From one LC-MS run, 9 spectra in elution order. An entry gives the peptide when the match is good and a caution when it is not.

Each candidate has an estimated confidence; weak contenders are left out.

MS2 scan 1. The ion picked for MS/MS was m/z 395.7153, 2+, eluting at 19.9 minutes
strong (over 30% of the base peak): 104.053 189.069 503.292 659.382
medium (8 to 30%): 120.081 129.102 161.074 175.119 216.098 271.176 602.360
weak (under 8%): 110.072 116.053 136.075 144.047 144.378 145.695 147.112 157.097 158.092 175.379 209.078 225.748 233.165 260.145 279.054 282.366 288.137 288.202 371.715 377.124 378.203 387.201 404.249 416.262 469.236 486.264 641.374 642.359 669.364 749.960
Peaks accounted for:
175.119 y1 +R
288.202 y2 +L
416.262 y3 +Q
503.292 y4 +S
602.360 y5 +V
659.382 y6 +G
189.069 b2 +MG
288.137 b3 +V
158.092 y1-NH3
271.176 y2-NH3
486.264 y4-NH3
641.374 y6-H2O
642.359 y6-NH3
161.074 a2
260.145 a3
387.201 precursor-NH3++
129.102 internal GV-CO
157.097 internal GV
216.098 internal SQ
104.053 imm(M)
Best match: MGVSQLR (99%)

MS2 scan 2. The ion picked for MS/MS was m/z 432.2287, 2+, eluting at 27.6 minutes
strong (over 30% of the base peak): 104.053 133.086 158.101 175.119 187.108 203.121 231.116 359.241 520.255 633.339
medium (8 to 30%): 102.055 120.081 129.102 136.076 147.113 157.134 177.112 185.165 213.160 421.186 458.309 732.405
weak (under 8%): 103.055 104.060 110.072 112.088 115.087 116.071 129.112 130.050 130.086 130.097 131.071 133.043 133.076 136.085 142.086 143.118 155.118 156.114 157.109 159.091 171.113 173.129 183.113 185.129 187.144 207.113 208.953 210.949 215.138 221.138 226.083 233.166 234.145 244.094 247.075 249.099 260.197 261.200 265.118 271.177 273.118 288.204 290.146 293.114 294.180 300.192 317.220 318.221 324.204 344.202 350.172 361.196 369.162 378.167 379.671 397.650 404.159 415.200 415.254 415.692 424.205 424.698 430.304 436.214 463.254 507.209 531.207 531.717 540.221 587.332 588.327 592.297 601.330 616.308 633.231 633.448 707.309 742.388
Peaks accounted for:
175.119 y1 +R
290.146 y2 +D
421.186 y3 +M
520.255 y4 +V
633.339 y5 +I
732.405 y6 +V
231.116 b2 +MV
344.202 b3 +I
157.109 y1-H2O
273.118 y2-NH3
404.159 y3-NH3
616.308 y5-NH3
203.121 a2
185.165 internal VI-CO
213.160 internal VI
247.075 internal MD
104.053 imm(M)
112.088 imm(R-NH3)
129.112 imm(R)
Best match: MVIVMDR (99%)

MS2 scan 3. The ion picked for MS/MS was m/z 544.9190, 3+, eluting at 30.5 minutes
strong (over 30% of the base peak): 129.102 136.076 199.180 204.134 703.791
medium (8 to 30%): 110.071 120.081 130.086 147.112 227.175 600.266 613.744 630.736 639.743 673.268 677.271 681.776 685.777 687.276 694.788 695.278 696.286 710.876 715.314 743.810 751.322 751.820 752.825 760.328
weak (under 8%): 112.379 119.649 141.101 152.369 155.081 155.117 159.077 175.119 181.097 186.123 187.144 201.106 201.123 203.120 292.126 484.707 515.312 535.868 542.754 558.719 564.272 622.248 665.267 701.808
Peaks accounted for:
147.112 y1 +K
204.134 y2 +G
622.248 y11++
703.791 y12++ +Y
760.328 y13++ +L
227.175 b2 +LL
129.102 y1-H2O
130.086 y1-NH3
186.123 y2-H2O
613.744 y11-NH3++
694.788 y12-H2O++
695.278 y12-NH3++
751.322 y13-H2O++
751.820 y13-NH3++
199.180 a2
159.077 internal SA
292.126 internal YQ
136.076 imm(Y)
Best match: LLYQESALQDTEGK and a calcium ion in place of two protons (+37.947 Da), position not fixed by the fragments (40%)

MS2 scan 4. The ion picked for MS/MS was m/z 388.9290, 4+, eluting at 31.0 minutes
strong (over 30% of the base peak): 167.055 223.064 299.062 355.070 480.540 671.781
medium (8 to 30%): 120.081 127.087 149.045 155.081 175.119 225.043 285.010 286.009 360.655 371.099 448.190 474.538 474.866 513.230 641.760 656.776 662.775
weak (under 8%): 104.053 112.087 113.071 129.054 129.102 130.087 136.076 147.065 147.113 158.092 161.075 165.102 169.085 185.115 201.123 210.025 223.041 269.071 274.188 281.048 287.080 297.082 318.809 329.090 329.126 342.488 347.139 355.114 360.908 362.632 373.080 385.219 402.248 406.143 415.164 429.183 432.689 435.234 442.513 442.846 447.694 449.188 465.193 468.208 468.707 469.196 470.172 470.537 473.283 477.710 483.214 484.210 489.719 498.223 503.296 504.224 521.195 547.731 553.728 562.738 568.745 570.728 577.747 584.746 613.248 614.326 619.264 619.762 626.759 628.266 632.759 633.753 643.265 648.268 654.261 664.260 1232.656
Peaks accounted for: -
Best match: none found

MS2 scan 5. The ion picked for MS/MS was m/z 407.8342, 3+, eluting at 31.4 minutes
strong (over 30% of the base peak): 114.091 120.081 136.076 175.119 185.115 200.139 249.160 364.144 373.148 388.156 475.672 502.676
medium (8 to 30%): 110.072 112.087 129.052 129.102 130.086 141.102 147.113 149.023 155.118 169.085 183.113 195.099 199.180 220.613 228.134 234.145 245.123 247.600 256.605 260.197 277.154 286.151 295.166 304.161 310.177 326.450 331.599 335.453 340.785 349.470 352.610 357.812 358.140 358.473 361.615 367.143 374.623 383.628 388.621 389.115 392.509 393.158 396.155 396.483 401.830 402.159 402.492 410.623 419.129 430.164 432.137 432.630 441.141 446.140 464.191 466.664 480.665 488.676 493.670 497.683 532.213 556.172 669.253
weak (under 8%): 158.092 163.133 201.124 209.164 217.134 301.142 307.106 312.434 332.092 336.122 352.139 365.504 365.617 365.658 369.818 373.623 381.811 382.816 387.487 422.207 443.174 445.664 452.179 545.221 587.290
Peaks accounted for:
175.119 y1 +R
304.161 y2 +E
464.191 y3 +C(cam)
441.141 y6++ +D(ca)YT
497.683 y7++ +L
369.818 y8+++ +I
228.134 b2 +NI
158.092 y1-NH3
286.151 y2-H2O
432.137 y6-H2O++
432.630 y6-NH3++
488.676 y7-H2O++
545.221 y8-H2O++
200.139 a2
401.830 precursor-H2O+++
402.159 precursor-NH3+++
112.087 imm(R-NH3)
136.076 imm(Y)
402.492 precursor-NH3+++ isotope
Best match: NILDYTC(cam)ER, carrying a calcium ion in place of two protons (+37.947 Da) at an undetermined site (40%)

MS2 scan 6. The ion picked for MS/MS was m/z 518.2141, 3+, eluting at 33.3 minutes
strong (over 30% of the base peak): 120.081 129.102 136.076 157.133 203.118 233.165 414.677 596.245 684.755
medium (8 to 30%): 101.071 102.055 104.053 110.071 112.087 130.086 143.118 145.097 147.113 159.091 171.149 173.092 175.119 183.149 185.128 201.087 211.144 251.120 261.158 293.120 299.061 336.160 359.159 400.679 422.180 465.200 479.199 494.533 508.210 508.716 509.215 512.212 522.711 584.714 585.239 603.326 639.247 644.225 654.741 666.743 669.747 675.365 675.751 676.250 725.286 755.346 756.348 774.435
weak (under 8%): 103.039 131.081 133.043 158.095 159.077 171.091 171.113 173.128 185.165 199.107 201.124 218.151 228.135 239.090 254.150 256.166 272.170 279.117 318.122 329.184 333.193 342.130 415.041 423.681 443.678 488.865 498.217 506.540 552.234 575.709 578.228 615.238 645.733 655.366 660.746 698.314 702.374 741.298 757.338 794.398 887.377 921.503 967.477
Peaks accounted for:
175.119 y1 +R
422.180 y3 +SC(cam)
509.215 y4 +S
596.245 y5 +S
725.286 y6 +E
584.714 y9++ +YLE(ca)
684.755 y11++ +AE
741.298 y12++ +L
494.533 y12+++
185.128 b2 +AL
256.166 b3 +A
318.122 y2-NH3
578.228 y5-H2O
575.709 y9-H2O++
675.751 y11-H2O++
157.133 a2
512.212 precursor-H2O+++
102.055 imm(E)
112.087 imm(R-NH3)
133.043 imm(C(cam))
136.076 imm(Y)
676.250 y11-H2O++ isotope
Best match: ALAEYLEESSSC(cam)R + a calcium ion in place of two protons (+37.947 Da) (site open) (90%)

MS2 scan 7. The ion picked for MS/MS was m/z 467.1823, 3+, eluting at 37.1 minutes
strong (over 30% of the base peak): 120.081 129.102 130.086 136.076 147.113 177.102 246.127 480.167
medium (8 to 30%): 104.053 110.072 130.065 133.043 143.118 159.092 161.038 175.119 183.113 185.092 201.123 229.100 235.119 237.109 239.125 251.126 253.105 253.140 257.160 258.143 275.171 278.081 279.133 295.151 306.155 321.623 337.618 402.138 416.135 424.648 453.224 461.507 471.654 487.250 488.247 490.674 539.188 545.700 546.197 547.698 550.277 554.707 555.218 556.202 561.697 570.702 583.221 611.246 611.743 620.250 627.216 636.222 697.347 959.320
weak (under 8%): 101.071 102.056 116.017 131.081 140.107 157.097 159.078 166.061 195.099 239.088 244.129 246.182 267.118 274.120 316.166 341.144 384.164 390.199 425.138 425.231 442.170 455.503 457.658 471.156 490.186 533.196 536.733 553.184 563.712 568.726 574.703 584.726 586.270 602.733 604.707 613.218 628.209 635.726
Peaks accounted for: -
Best match: no reliable match

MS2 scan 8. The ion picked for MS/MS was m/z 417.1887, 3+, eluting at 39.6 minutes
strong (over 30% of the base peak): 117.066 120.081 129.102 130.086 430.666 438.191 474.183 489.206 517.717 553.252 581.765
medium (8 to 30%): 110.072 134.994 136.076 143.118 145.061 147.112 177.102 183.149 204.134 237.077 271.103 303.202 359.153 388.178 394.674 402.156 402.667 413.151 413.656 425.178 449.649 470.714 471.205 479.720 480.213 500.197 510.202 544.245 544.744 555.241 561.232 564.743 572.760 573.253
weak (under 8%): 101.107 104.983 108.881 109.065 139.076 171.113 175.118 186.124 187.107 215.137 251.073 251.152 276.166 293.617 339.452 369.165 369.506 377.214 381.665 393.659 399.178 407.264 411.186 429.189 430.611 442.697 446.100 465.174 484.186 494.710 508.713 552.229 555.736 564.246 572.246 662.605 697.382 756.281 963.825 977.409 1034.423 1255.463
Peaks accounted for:
147.112 y1 +K
204.134 y2 +G
303.202 y3 +V
479.720 y9++
553.252 y10++ +F
581.765 y11++ +G
388.178 y11+++
145.061 b2 +SG
129.102 y1-H2O
130.086 y1-NH3
186.124 y2-H2O
187.107 y2-NH3
293.617 y5-NH3++
442.697 y8-NH3++
470.714 y9-H2O++
471.205 y9-NH3++
544.245 y10-H2O++
544.744 y10-NH3++
572.760 y11-H2O++
573.253 y11-NH3++
117.066 a2
411.186 precursor-H2O+++
101.107 imm(K)
120.081 imm(F)
Best match: SGFGNIAFDVGK plus a calcium ion in place of two protons (+37.947 Da), site not determined (90%)

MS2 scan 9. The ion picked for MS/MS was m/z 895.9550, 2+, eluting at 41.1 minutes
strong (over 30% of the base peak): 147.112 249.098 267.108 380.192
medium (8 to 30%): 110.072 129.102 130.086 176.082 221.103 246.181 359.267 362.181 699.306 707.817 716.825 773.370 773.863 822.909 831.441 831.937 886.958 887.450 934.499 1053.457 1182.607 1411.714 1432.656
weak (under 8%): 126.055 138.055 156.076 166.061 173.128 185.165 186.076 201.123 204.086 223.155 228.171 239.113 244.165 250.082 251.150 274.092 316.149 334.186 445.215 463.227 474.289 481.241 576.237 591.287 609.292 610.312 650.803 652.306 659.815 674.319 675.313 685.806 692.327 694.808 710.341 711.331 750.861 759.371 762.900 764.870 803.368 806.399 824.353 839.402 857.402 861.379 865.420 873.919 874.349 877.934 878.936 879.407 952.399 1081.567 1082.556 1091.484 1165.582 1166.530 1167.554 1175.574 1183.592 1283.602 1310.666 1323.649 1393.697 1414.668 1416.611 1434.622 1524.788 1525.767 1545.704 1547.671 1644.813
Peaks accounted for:
147.112 y1 +K
246.181 y2 +V
359.267 y3 +L
610.312 y5 +ND(na)
934.499 y8 +PNI
1081.567 y9 +F
1182.607 y10 +T
1310.666 y11 +Q
1411.714 y12 +T
1524.788 y13 +I
762.900 y13++
831.441 y14++ +H
267.108 b2 +EH
380.192 b3 +I
481.241 b4 +T
609.292 b5 +Q
710.341 b6 +T
857.402 b7 +F
1432.656 b12
716.825 b12++
1545.704 b13 +L
773.370 b13++
1644.813 b14 +V
822.909 b14++
129.102 y1-H2O
130.086 y1-NH3
228.171 y2-H2O
1165.582 y10-NH3
1393.697 y12-H2O
249.098 b2-H2O
362.181 b3-H2O
463.227 b4-H2O
591.287 b5-H2O
692.327 b6-H2O
839.402 b7-H2O
707.817 b12-H2O++
764.870 b13-NH3++
239.113 a2
886.958 precursor-H2O++
887.450 precursor-NH3++
223.155 internal HI-CO
251.150 internal HI
576.237 internal PNIND(na)
110.072 imm(H)
831.937 y14++ isotope
Best match: EHITQTFPNINDLVK, carrying a sodium ion in place of a proton (+21.982 Da) at an undetermined site (90%)

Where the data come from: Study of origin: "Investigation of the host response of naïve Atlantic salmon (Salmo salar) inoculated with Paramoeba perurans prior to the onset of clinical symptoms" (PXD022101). The specimen is from Salmo salar. The sample: material: blood serum. Protease used: trypsin. Peptides were fragmented with HCD and the spectra were recorded on Q Exactive.